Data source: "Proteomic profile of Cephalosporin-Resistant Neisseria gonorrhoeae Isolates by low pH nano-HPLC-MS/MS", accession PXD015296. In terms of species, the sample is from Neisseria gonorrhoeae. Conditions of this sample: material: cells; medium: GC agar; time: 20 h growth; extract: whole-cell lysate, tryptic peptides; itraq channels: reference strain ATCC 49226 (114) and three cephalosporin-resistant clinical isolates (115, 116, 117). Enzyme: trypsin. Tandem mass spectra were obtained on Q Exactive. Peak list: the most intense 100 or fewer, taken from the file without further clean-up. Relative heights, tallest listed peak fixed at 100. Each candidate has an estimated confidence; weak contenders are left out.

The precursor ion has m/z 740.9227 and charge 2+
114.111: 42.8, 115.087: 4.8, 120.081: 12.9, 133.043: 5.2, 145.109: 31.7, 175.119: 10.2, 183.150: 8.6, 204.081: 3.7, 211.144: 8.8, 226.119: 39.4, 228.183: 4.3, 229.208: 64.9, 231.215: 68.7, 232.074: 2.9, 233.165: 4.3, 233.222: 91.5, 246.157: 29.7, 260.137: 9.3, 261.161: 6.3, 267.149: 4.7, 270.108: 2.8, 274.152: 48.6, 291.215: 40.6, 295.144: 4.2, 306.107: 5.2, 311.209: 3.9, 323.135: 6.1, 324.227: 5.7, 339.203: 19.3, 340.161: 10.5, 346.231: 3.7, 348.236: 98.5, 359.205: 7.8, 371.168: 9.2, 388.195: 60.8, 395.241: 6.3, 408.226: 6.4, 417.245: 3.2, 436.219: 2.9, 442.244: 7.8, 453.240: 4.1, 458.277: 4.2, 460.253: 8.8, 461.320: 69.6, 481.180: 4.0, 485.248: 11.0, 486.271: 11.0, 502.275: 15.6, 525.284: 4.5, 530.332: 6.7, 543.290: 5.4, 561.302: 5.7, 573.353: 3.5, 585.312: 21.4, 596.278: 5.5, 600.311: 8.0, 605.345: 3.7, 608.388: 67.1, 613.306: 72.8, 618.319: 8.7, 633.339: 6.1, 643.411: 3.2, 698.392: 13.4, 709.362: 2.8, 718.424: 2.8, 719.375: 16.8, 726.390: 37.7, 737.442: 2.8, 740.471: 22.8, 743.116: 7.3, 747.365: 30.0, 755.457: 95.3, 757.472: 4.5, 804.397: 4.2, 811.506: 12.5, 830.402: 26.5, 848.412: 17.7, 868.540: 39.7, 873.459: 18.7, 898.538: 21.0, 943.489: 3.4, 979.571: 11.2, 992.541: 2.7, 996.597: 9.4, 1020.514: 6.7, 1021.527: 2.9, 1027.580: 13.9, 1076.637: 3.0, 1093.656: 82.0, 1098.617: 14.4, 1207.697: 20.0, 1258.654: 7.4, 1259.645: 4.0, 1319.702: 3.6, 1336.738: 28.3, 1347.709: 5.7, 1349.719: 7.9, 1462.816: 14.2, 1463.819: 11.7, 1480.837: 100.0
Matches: {"(itraq4)-ENPQIFFLGK(itraq4)": "99%"}
Modifications: an iTRAQ 4-plex tag on the N-terminus and an iTRAQ 4-plex tag on K10; Chemical formula: C65[13C]6H109N15[15N]2O17; Calculated monoisotopic mass: 1479.8329 Da; Mass error: -1.4 ppm; Intensity explained: 62%; Backbone bonds with an ion: 9 of 9; Order not shown by the fragments: none
Labelled peaks: 114.111 = tag reporter; 120.081 = F immonium; 145.109 = cleaved tag; 226.119 = internal-PQ; 233.165 = internal-IF-CO; 246.157 = a1; 261.161 = internal-IF; 267.149 = internal-FF-CO; 274.152 = b1; 291.215 = y1; 295.144 = internal-FF; 339.203 = internal-PQI; 340.161 = internal-NPQ; 348.236 = y2; 371.168 = b2-NH3; 388.195 = b2; 408.226 = internal-IFF; 461.320 = y3; 485.248 = b3; 486.271 = internal-PQIF; 585.312 = a4; 596.278 = b4-NH3; 608.388 = y4; 613.306 = b4; 633.339 = internal-PQIFF; 698.392 = a5; 709.362 = b5-NH3; 726.390 = b5; 755.457 = y5; 868.540 = y6; 873.459 = b6; 979.571 = y7-NH3; 996.597 = y7; 1093.656 = y8; 1207.697 = y9; 1480.837 = precursor
Further peaks fit a co-eluting peptide: (itraq4)-DVTTGETLC(cam)AESAPIILER (3+, m/z 740.38): 175.119 = y1; 359.205 = b2; 417.245 = y3; 460.253 = b3; 530.332 = y4; 561.302 = b4; 618.319 = b5; 643.411 = y5; 740.471 = y6; 747.365 = b6; 811.506 = y7; 848.412 = b7; 898.538 = y8; 1027.580 = y9; 1098.617 = y10; 1258.654 = y11